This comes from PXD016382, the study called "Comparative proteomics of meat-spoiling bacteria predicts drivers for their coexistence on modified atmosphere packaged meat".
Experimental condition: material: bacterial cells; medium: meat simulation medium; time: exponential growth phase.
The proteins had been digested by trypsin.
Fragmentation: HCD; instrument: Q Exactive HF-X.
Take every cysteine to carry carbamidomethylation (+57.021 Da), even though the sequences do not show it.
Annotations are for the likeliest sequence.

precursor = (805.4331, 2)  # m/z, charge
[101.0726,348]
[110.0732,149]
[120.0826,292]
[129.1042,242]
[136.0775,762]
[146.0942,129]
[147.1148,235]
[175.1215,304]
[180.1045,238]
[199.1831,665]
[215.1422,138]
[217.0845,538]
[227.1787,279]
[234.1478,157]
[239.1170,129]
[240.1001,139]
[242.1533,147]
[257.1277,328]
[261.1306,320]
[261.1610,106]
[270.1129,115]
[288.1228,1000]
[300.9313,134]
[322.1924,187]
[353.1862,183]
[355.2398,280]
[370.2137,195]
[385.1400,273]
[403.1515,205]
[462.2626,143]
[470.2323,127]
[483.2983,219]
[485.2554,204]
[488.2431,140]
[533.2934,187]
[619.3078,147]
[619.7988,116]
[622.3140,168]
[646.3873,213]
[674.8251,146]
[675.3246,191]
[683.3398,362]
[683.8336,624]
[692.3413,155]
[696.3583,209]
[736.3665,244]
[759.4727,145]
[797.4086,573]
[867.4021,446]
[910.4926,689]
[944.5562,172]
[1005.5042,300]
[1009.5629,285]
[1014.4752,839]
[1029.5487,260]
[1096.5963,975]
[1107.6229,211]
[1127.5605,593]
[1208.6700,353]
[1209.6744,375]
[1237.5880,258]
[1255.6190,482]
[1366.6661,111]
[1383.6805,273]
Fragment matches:
m/z 101.0726: imm(Q)
m/z 110.0732: imm(H)
m/z 120.0826: imm(F)
m/z 136.0775: imm(Y)
m/z 175.1215: y1
m/z 199.1831: a2
m/z 227.1787: b2
m/z 322.1924: y2
m/z 355.2398: b3
m/z 370.2137: int. IQQ
m/z 483.2983: b4
m/z 485.2554: y3
m/z 619.7988: y9-NH3++
m/z 622.3140: y4
m/z 683.8336: y10-NH3++
m/z 692.3413: y10++
m/z 736.3665: y5
m/z 867.4021: y6
m/z 1014.4752: y7
m/z 1127.5605: y8
m/z 1255.6190: y9
m/z 1366.6661: y10-NH3
m/z 1383.6805: y10
Shortlist:
* LIQQLFMNHYFR: 99%
Mods: none
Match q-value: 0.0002
Protein's organism: Carnobacterium maltaromaticum
Probably co-isolated: TDAITYNAIALDISK/2 at m/z 804.94, with y1 147.1148, b2 217.0845, y2 234.1478, b3 288.1228, y4 462.2626, y6 646.3873, y7 759.4727, y9 944.5562, y10 1107.6229, y11 1208.6700